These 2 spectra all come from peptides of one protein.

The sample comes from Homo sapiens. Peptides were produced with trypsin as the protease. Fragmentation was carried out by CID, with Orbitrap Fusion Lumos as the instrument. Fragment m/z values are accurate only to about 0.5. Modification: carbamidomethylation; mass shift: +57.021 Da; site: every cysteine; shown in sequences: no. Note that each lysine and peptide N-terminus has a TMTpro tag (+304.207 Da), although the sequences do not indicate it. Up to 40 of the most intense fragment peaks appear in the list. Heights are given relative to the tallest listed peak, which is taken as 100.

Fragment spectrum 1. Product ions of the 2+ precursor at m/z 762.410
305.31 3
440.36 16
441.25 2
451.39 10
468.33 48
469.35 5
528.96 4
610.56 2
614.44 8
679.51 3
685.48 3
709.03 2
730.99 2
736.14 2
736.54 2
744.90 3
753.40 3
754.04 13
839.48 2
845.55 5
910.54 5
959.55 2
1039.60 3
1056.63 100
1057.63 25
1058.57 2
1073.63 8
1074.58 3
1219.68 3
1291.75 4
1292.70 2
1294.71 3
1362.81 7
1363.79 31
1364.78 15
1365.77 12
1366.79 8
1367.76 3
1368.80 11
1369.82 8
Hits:
#1 YPNCAYK | 0.99
Interpreted peaks:
- 440.36: a1
- 451.39: y1
- 468.33: b1
- 469.35: b1 iso1
- 528.96: y6 2+
- 614.44: y2
- 679.51: b3
- 685.48: y3
- 753.40: precursor-H2O 2+
- 839.48: b4
- 845.55: y4
- 910.54: b5
- 959.55: y5
- 1039.60: y6-NH3
- 1056.63: y6
- 1057.63: y6 iso1
- 1073.63: b6
- 1074.58: b6 iso1

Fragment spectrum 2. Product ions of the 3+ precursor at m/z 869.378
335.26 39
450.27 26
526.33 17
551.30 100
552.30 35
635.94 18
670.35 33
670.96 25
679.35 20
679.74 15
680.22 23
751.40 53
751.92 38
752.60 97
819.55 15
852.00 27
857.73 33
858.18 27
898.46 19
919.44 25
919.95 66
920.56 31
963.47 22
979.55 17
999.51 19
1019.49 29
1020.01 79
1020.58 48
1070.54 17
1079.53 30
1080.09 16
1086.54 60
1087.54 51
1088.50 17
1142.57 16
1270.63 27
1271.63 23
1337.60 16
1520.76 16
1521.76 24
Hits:
#1 NGQTNCYQSYSTM[+15.9949]SITDCR | 0.99
Interpreted peaks:
- 335.26: y2
- 450.27: y3
- 551.30: y4
- 552.30: y4 iso1
- 635.94: b8 2+
- 670.35: b9-H2O 2+
- 679.35: b9 2+
- 751.40: y6
- 751.92: b10-H2O 2+
- 819.55: b5
- 898.46: y7
- 919.44: b13-H2O 2+
- 979.55: b6
- 999.51: y8
- 1019.49: b15-H2O 2+
- 1086.54: y9
- 1087.54: y9 iso1
- 1142.57: b7
- 1270.63: b8
- 1271.63: b8 iso1
- 1520.76: b10

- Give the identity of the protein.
  Ribonuclease pancreatic (RNASE1, P61823, Bos taurus).

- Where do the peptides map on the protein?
  NGQTNCYQSYSTMSITDCR (93-111), YPNCAYK (118-124).

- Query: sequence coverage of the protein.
  17% coverage, from 26 of 150 residues.